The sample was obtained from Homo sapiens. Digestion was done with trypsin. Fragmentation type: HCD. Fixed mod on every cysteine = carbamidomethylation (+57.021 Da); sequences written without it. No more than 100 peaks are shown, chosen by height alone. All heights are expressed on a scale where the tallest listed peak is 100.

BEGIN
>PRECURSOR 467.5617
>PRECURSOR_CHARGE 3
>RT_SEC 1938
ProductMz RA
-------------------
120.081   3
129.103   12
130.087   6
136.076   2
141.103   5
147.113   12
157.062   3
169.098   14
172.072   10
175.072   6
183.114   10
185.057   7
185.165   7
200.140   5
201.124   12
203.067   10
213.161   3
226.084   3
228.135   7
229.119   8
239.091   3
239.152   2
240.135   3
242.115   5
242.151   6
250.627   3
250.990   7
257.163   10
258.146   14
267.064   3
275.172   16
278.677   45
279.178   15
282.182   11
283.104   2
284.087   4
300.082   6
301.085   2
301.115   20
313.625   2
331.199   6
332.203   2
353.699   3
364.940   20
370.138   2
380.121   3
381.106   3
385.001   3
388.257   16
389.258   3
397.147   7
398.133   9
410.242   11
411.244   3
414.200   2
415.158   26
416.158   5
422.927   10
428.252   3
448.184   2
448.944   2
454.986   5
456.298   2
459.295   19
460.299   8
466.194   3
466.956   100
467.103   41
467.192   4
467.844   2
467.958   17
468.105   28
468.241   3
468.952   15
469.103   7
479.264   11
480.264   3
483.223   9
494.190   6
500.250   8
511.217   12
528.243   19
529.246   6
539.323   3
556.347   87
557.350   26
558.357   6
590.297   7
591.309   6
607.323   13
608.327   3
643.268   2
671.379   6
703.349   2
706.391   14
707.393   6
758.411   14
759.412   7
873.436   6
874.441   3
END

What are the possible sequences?
NGENIDSDPALQK (confidence 99%)

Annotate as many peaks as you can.
y1 at 147.113; y2 at 275.172; y3 at 388.257; y4 at 459.295; y5 at 556.347; y5^2 at 278.677; y6 at 671.379; y7 at 758.411; y8 at 873.436; b2 at 172.072; b3 at 301.115; b4 at 415.158; b5 at 528.243; b6 at 643.268; y1-H2O at 129.103; y1-NH3 at 130.087; y2-H2O at 257.163; y2-NH3 at 258.146; y5-NH3 at 539.323; b3-H2O at 283.104; b3-NH3 at 284.087; b4-H2O at 397.147; b4-NH3 at 398.133; b5-NH3 at 511.217; a5 at 500.250; PA-CO internal at 141.103; PA internal at 169.098; DS-CO internal at 175.072; DS-H2O internal at 185.057; NI-CO internal at 200.140; ID-CO internal at 201.124; DS internal at 203.067; NI internal at 228.135; ID internal at 229.119; LQ internal at 242.151; PAL internal at 282.182; PALQ internal at 410.242; GENI internal at 414.200; y5^2+i at 279.178; y3+i at 389.258; PALQ internal+i at 411.244; b4+i at 416.158; y4+i at 460.299; b5+i at 529.246; y5+i at 557.350; y5+2i at 558.357; y7+i at 759.412; y8+i at 874.441

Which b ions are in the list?
b2, b3, b4, b5 and b6.

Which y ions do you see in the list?
y1, y2, y3, y4, y5, y6, y7 and y8.

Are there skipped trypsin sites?
The peptide contains none.

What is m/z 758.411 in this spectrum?
m/z 758.411: y7, the last 7 residues (SDPALQK), charge 1+.